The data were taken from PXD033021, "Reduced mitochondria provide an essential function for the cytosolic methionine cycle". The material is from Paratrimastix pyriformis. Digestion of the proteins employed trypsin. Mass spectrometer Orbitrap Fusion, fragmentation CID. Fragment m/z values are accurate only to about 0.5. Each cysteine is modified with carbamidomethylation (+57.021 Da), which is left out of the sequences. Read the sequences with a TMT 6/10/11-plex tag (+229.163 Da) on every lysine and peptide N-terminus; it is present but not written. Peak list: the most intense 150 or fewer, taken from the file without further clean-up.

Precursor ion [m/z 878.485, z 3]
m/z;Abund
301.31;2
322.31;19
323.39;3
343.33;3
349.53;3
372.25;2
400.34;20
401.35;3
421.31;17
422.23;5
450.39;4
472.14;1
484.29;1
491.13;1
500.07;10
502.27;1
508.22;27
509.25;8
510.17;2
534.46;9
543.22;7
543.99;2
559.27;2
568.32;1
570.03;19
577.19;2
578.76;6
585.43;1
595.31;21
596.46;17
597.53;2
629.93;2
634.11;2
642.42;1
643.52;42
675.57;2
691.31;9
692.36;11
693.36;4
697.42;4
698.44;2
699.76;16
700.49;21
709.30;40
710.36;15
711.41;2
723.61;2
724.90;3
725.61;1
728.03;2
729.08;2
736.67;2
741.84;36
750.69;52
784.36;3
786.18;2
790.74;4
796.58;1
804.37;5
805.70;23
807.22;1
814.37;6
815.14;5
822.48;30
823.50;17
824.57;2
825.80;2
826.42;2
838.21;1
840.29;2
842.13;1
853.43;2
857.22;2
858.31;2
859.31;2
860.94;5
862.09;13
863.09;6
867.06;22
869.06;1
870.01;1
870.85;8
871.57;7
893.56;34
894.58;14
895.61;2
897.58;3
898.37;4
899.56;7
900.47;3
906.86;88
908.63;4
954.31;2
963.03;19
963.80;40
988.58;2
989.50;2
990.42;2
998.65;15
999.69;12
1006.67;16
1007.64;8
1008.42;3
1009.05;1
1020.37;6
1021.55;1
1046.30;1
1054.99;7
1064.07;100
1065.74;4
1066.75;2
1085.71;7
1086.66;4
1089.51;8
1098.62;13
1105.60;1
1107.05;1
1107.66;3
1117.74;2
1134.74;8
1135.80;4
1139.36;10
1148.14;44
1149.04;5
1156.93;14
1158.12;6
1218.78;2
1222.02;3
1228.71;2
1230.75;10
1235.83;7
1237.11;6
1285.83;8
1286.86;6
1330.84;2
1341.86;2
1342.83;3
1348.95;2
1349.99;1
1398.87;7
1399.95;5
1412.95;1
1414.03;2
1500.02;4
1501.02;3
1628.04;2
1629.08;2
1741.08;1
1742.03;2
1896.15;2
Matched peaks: 322.31: y2 +FR; 421.31: y3 +V; 508.22: y4 +S; 595.31: y5 +S; 709.30: y6 +N; 822.48: y7 +I; 893.56: y8 +A; 1006.67: y9 +L; 1134.74: y10 +Q; 1235.83: y11 +T; 301.31: b1 +A; 400.34: b2 +V; 697.42: b5 +PVT; 899.56: b7 +SD; 998.65: b8 +V; 500.07: b8 2+; 1085.71: b9 +S; 1285.83: b11 +AE; 643.52: b11 2+; 1398.87: b12 +L; 699.76: b12 2+; 750.69: b13 2+ +T; 906.86: b16 2+ +QLA; 963.03: b17 2+ +I; 1064.07: b19 2+ +NS; 1156.93: b21 2+ +SV; 692.36: y6-NH3; 988.58: y9-H2O; 741.84: b13-H2O 2+; 805.70: b14-H2O 2+; 862.09: b15-H2O 2+; 897.58: b16-H2O 2+; 401.35: b2 isotope; 422.23: y3 isotope; 509.25: y4 isotope; 693.36: y6-NH3 isotope; 698.44: b5 isotope; 710.36: y6 isotope; 823.50: y7 isotope; 894.58: y8 isotope; 900.47: b7 isotope; 999.69: b8 isotope; 1007.64: y9 isotope; 1086.66: b9 isotope; 1135.80: y10 isotope; 1286.86: b11 isotope; 1399.95: b12 isotope
Putative IDs:
#1 AVPVTSDVSAELTQLAINSSVFR 0.99
Calculated mass: 2632.4275 Da
Intensity explained: 64%
Cleavages seen: 17 of 22
From protein: Hydrolase (PAPYR_5102, A0ABQ8UNH1)
Protein positions: 10-32
Organism: Paratrimastix pyriformis
Precursor neutral mass: 2632.433 Da
Order taken from the database: P3-T5, S6-D7, A10-E11, F22-R23